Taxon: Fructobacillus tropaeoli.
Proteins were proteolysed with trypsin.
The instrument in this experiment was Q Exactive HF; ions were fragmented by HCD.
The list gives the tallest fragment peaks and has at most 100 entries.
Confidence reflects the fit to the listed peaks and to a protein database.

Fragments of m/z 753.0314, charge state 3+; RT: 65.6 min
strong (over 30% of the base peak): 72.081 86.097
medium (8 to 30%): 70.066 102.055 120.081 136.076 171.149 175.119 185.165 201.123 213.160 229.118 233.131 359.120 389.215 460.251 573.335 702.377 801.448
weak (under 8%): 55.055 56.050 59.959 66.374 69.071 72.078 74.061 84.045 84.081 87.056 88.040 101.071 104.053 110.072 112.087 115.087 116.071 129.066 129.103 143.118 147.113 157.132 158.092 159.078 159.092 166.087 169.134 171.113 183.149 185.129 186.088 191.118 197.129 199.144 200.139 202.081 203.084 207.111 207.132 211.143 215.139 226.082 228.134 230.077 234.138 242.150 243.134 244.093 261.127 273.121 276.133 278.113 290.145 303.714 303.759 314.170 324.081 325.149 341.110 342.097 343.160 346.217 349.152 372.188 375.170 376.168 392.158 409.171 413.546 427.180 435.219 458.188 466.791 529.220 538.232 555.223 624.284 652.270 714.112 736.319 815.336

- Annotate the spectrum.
  immonium L/I (86.10), immonium V (72.08), immonium Y (136.08), y1 (175.12), y4 (460.25), y5 (573.34), y6 (702.38), VE internal (229.12), y7 (801.45), y3 (389.22), IV internal (213.16), immonium E (102.06), a2 (233.13), IV-CO internal (185.17), END internal (359.12), VE-CO internal (201.12), immonium E-H2O (84.05), b2 (261.13), y2 (290.15), END-H2O internal (341.11), immonium N (87.06), EN-H2O internal (226.08), b3 (375.17), ND internal (230.08), VEN internal (343.16), IN internal (228.13), b5 (652.27), AV internal (171.11), VEND internal (458.19), b4 (538.23), y2-NH3 (273.12), AV-CO internal (143.12), EL internal (243.13), NY internal (278.11), b2-CH4SO (197.13), EN internal (244.09), b6 (815.34), EL-CO internal (215.14), immonium M (104.05), y3-NH3 (372.19), NYA internal (349.15), y1-NH3 (158.09), immonium D (88.04), NYNY internal (555.22), NYN internal (392.16), ELA internal (314.17), IN-CO internal (200.14), VEN-H2O internal (325.15), immonium R-NH3 (112.09), LA-CO internal (157.13), a5 (624.28), ND-CO internal (202.08), LA internal (185.13)

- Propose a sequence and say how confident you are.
    M(ox)INYNYAVENDIVELAVDR (confidence 99%)

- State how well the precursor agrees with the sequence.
  Error in ppm: -0.4 (calculated m/z 753.0317).

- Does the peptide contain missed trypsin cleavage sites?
  Zero missed sites.

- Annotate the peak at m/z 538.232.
  You are looking at b4 at m/z 538.232, which corresponds to the first 4 residues (MINY), charge 1+.

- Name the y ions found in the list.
  y1, y2, y3, y4, y5, y6 and y7.